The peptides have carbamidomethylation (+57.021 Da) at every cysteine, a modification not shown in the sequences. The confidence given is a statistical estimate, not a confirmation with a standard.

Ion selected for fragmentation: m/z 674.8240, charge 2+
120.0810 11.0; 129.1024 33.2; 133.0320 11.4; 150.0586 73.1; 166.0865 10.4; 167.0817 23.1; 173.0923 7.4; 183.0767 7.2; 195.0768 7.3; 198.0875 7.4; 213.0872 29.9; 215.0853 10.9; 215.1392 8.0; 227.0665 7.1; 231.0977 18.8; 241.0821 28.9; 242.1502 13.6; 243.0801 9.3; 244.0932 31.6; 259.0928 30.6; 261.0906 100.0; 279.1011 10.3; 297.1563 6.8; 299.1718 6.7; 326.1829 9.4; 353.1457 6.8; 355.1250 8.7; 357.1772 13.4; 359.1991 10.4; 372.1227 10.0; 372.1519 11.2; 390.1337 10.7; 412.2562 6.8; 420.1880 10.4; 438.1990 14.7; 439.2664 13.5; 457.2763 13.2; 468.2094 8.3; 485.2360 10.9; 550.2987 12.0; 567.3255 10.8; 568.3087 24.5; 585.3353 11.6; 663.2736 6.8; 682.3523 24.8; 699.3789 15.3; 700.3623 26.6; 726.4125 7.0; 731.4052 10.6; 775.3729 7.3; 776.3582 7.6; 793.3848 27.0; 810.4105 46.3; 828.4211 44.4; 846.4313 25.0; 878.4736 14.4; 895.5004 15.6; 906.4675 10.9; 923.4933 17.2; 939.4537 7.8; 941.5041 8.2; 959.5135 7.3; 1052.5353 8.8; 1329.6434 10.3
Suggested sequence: QSKLQDQIEEM (secure)
Molecular formula: C55H93N15O22S
Precursor error: -0.4 ppm
Bonds covered: 7 of 10
Protein match: Lamin-1 (lmn-1, Q21443)
Taxon: Caenorhabditis elegans
Observed mass: 1347.633 Da
Peptide ends: one end was not made by the enzyme
Residues the ladder does not order: Q1-L4
Explained peaks: 150.0586 -> y1+, 279.1011 -> y2+, 457.2763 -> b4+, 585.3353 -> b5+, 700.3623 -> b6+, 828.4211 -> b7+, 941.5041 -> b8+, 261.0906 -> y2-H2O+, 390.1337 -> y3-H2O+, 198.0875 -> b2-H2O+, 326.1829 -> b3-H2O+, 439.2664 -> b4-H2O+, 567.3255 -> b5-H2O+, 568.3087 -> b5-NH3+, 682.3523 -> b6-H2O+, 810.4105 -> b7-H2O+, 923.4933 -> b8-H2O+, 1052.5353 -> b9-H2O+, 231.0977 -> int EE-CO, 241.0821 -> int EE-H2O, 242.1502 -> int LQ, 244.0932 -> int QD, 259.0928 -> int EE, 357.1772 -> int LQD, 372.1519 -> int QDQ, 485.2360 -> int LQDQ

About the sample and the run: Species sampled: Caenorhabditis elegans. The peptides result from digestion with chymotrypsin.